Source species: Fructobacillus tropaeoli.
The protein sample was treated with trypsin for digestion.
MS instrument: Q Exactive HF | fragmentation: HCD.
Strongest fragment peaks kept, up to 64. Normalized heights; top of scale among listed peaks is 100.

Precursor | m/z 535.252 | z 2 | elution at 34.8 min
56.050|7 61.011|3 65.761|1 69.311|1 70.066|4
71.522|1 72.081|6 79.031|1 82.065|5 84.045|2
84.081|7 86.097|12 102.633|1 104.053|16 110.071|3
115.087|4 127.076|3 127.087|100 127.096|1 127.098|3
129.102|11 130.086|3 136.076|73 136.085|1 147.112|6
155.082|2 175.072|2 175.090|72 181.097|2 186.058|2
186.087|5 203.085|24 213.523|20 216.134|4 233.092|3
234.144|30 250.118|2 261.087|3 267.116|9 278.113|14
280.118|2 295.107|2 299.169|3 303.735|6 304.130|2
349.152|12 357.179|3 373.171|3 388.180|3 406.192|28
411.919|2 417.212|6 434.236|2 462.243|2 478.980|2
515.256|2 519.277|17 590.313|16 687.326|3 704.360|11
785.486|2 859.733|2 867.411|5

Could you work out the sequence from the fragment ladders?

Taking the precursor at m/z 535.252 with its charge of 2+, we get a neutral mass of 1068.489 Da.

From the C-terminus, the y series, with water plus one proton (19.018) as its origin:
y1 147.112: +128.094 = K
y2 234.144: +87.032 = S
y4 406.192: +172.048 = a gap that could be D + G
y5 519.277: +113.085 = L/I
y6 590.313: +71.036 = A
y7 704.360: +114.047 = N
y8 867.411: +163.051 = Y
MH+ exceeds the last y ion by 202.09, corresponding to a gap that could be A + M, or C + V, or T + T

These singly charged ions give only part of the sequence: <202.09>YNAL<172.048>SK. L = Leu or Ile.

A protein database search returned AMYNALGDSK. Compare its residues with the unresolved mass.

AM accounts for the 202.09 gap (calc. 202.078).
GD accounts for the 172.048 gap (calc. 172.048).
Whole peptide: calculated 1068.491 Da, measured 1068.489.

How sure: very high
Annotation: 147.112 y1 +K; 234.144 y2 +S; 406.192 y4 +GD; 519.277 y5 +L; 590.313 y6 +A; 704.360 y7 +N; 867.411 y8 +Y; 203.085 b2 +AM; 129.102 y1-H2O; 130.086 y1-NH3; 216.134 y2-H2O; 388.180 y4-H2O; 687.326 y7-NH3; 175.090 a2; 186.087 int NA; 250.118 int YN-CO; 278.113 int YN; 299.169 int NAL; 349.152 int YNA; 357.179 int ALGD; 373.171 int LGDS; 84.081 imm(K-NH3); 86.097 imm(L/I); 104.053 imm(M); 136.076 imm(Y)